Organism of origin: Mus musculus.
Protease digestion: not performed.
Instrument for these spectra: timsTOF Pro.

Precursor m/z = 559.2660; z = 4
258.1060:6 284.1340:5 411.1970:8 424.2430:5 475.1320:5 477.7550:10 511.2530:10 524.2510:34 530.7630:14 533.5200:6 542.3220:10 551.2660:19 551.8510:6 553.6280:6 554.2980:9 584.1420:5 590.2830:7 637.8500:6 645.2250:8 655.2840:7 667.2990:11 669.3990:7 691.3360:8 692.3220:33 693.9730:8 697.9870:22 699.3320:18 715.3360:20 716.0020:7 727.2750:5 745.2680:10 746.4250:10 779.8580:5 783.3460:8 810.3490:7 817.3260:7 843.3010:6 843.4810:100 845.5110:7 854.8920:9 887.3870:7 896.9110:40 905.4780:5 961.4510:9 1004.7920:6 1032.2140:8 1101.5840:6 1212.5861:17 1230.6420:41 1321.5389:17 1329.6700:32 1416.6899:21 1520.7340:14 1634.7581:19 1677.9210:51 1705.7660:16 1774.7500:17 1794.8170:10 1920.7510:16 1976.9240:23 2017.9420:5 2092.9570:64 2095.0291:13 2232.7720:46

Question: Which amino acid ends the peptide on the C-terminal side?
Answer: Lysine, symbol K.

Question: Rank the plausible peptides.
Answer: AANGKSADCSVEEEPWKREK
How sure: 99%

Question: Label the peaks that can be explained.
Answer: 477.7550 -> y7-H2O++, 511.2530 -> b6-H2O, 697.9870 -> y18+++, 715.3360 -> b8, 746.4250 -> y5, 843.4810 -> y6, 896.9110 -> y15++, 1101.5840 -> y8, 1212.5861 -> y9-H2O, 1329.6700 -> y10, 1416.6899 -> y11, 1634.7581 -> y13, 1705.7660 -> y14

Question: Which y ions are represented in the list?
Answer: y5, y6, y8, y10, y11, y13, y14, y15 and y18.